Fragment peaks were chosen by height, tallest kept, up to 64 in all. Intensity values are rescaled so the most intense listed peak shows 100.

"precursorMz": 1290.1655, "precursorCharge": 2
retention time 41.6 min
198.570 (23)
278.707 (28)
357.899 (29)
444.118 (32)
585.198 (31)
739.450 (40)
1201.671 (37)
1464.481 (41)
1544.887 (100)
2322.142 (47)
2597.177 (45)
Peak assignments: 739.450 (y7), 1201.671 (y11), 1544.887 (y14), 444.118 (b4-H2O)
Matches:
* EGC(+57.02)DLFIEAPVFFTTIALGHTIK, 0.60
* anything else, 0.40
Observed mass: 2578.316 Da

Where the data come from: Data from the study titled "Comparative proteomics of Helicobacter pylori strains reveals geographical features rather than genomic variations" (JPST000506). The peptides come from proteins digested with trypsin.